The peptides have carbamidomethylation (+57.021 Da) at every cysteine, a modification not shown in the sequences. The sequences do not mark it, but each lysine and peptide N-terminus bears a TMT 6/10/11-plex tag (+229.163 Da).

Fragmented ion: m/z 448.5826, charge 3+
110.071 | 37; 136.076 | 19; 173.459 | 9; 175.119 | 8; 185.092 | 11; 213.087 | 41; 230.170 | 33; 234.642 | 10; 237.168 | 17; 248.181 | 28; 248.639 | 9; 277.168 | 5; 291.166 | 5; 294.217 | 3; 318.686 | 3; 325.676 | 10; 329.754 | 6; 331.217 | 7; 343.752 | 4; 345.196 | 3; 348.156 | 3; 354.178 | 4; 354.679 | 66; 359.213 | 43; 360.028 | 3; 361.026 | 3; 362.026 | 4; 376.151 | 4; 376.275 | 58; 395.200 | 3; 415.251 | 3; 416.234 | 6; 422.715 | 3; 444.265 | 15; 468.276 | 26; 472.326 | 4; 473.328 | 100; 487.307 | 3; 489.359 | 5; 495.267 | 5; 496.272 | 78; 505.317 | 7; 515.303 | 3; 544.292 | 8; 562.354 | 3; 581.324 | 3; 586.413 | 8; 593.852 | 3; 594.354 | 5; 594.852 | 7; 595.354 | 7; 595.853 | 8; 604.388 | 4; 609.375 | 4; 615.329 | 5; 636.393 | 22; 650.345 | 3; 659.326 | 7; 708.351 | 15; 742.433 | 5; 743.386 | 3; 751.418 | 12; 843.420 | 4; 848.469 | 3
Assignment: EHPDYPK [0.99]
Theoretical neutral mass: 1342.7287 Da; Precursor mass error: -2.0 ppm; Share of listed intensity explained: 70%; Protein: Tetratricopeptide repeat protein 21A (TTC21A, Q8NDW8); Protein positions: 1299-1305; Protein's organism: Homo sapiens; Precursor neutral mass: 1342.726 Da; Order taken from the database: none
Ions assigned: 376.275 [y1], 473.328 [y2], 237.168 [y2²⁺], 636.393 [y3], 751.418 [y4], 848.469 [y5], 359.213 [b1], 496.272 [b2], 248.639 [b2²⁺], 708.351 [b4], 354.679 [b4²⁺], 331.217 [a1], 468.276 [a2], 185.092 [int(PD-CO)], 213.087 [int(PD)], 376.151 [int(PDY)], 110.071 [immonium H], 136.076 [immonium Y], 230.170 [intact tag]

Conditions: The sample comes from Homo sapiens. The sample: material: sperm from semen; clinical group: normal. Proteins were cut into peptides with trypsin. MS instrument: Orbitrap Fusion | fragmentation: HCD.